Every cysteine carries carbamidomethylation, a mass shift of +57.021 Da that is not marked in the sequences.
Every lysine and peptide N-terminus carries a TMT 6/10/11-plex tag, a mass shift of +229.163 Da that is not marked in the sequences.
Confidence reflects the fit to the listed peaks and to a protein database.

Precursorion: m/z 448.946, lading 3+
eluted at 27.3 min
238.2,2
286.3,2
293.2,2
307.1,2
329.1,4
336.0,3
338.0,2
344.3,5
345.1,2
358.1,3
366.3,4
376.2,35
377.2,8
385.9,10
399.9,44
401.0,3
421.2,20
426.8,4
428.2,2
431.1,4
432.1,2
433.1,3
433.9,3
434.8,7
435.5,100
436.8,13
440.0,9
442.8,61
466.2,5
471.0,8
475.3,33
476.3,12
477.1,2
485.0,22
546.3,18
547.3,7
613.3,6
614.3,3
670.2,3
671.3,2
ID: HVFGQAVK selected as M+1
Probability correct: 0.85
Next best: CRRPAVK, probability 0.10
More than one peptide fits the precursor and some of the fragments.
Modifications: only the fixed ones
Molecular formula: C57[13C]8H104N14[15N]2O14
Matched intensity: 77%
Bond coverage: 5 of 7
Fragment assignments under the best match: y(1) = 376.2, y(2) = 475.3, y(3) = 546.3, y(5)²⁺ = 366.3, y(6)²⁺ = 440.0, b(2) = 466.2, b(3) = 613.3, b(3)²⁺ = 307.1, b(5)²⁺ = 399.9, b(6)²⁺ = 435.5, b(7)²⁺ = 485.0, p-H2O³⁺ = 442.8, y(1) M+1 = 377.2, y(2) M+1 = 476.3, y(3) M+1 = 547.3, b(3) M+1 = 614.3

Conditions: The sample comes from Homo sapiens. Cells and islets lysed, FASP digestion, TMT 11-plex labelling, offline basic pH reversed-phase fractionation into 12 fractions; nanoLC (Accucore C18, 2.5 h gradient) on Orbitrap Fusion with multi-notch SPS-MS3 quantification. Recorded for this sample: run type: fraction series; material: hiPSC-derived pancreatic endocrine cells and adult pancreatic islets (mixed in TMT pool); extract: basic pH reversed-phase peptide fraction. The proteins had been digested by trypsin. Spectra were acquired by CID fragmentation; the instrument was Orbitrap Fusion. Fragment masses are of low resolution, good to about 0.5 m/z.